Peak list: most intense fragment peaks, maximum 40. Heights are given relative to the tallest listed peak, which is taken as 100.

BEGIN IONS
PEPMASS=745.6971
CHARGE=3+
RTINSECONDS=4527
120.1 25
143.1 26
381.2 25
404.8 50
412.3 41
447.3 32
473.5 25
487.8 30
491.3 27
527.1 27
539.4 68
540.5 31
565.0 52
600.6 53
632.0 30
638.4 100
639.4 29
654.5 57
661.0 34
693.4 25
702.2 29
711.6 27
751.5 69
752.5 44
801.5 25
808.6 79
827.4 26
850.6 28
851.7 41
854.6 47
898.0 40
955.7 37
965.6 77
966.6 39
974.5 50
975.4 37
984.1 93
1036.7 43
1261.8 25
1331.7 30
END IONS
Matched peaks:
* 381.2 = y(3) +FSK
* 539.4 = y(5) +GT
* 638.4 = y(6) +V
* 751.5 = y(7) +I
* 850.6 = y(8) +V
* 965.6 = y(9) +D
* 1036.7 = y(10) +A
* 1261.8 = y(13) +PGA
* 827.4 = b(7)
* 974.5 = b(8) +M[Oxidation]
* 487.8 = b(8)++
* 565.0 = b(10)++ +PG
* 600.6 = b(11)++ +A
* 693.4 = b(13)++ +AD
* 143.1 = a(2)
* 120.1 = imm. F
* 540.5 = y(5) isotope
* 639.4 = y(6) isotope
* 752.5 = y(7) isotope
* 966.6 = y(9) isotope
* 975.4 = b(8) isotope
First choice: GLEEHFNM[Oxidation]PGAADVIVGTFSK
Reliability: 0.99
Modified residues: oxidation on M8; Formula: C99H151N25O32S; Calculated mass: 2234.0678 Da; Error: +0.8 ppm; Share of listed intensity explained: 54%; Backbone bonds with an ion: 10 of 20; Measured neutral mass: 2234.069 Da

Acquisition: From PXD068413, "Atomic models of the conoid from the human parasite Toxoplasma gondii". Origin (species): Toxoplasma gondii. The proteins had been digested by trypsin. Which instrument? Orbitrap Eclipse. Fragments were measured at unit resolution, so match them within 0.5 m/z.